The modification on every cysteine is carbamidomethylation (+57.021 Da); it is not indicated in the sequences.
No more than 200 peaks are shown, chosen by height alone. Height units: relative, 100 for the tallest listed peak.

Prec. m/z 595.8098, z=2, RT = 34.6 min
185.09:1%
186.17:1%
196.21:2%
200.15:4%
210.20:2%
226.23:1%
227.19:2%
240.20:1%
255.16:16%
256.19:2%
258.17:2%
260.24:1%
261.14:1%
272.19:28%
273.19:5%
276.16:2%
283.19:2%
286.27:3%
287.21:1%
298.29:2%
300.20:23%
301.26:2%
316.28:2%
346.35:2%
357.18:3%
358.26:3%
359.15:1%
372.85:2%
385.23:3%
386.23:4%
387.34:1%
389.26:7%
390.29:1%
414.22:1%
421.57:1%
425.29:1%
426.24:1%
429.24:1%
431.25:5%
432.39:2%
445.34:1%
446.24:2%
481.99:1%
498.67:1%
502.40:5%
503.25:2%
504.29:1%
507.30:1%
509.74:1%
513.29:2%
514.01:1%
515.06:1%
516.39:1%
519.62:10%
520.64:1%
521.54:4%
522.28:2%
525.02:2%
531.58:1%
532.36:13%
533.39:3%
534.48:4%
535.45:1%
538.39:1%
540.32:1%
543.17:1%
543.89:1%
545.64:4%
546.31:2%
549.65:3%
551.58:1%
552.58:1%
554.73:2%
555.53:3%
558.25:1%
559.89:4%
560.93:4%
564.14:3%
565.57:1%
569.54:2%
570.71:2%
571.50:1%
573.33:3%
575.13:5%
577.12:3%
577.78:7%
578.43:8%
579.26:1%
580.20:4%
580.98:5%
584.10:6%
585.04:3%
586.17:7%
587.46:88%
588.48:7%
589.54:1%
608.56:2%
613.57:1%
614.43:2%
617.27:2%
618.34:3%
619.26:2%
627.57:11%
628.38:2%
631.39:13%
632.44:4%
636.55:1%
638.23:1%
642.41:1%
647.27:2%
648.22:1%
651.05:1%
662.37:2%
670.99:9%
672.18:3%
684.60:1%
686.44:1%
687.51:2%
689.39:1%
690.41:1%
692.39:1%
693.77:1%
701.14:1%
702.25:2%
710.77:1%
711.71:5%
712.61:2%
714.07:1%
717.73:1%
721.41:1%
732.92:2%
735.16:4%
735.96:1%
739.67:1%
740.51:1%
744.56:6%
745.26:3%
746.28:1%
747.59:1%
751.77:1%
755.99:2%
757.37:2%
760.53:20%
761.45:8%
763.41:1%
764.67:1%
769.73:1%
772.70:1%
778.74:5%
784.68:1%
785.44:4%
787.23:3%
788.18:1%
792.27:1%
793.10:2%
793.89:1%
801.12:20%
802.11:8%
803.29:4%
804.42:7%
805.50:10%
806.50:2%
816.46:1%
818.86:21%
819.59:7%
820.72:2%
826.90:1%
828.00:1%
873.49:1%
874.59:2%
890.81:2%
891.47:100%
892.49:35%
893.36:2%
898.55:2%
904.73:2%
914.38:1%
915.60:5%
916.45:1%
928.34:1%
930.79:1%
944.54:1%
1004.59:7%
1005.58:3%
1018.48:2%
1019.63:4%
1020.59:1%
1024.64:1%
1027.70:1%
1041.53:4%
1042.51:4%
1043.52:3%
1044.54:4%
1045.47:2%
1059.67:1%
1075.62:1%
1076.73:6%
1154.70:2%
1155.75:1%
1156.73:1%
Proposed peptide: WLMEEILEK
Match confidence: confident, 99%
Mods: none; Precursor error: -0.2 ppm; Cleavages seen: 8 of 8
What each peak is: 891.47 is y7+ | 892.49 is y7+ isotope | 272.19 is a2+ | 300.20 is b2+ | 760.53 is y6+ | 532.36 is a4+ | 631.39 is y5+ | 761.45 is y6+ isotope | 389.26 is y3+ | 1004.59 is y8+ | 502.40 is y4+ | 431.25 is b3+ | 915.60 is b7+ | 1044.54 is b8+ | 632.44 is y5+ isotope | 1005.58 is y8+ isotope | 258.17 is y2-H2O+ | 432.39 is b3+ isotope | 503.25 is y4+ isotope | 1045.47 is b8+ isotope | 916.45 is b7+ isotope | 390.29 is y3+ isotope

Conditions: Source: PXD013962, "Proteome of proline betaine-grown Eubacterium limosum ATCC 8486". The specimen is from Eubacterium limosum. The study asks which enzymes let the human gut acetogen Eubacterium limosum demethylate proline betaine to N-methyl proline. Cells grown on defined medium with proline betaine were profiled by proteomics, and the proteomes were compared with lactate-grown cells to find the proline betaine:tetrahydrofolate methyltransferase system. Sample conditions: strain: ATCC 8486; material: cells; medium: defined medium with 50 mM proline betaine; treatment: growth substrate proline betaine. Digestion enzyme: trypsin. Data acquired on Orbitrap Fusion. The fragment scans are low resolution (about ±0.5 m/z).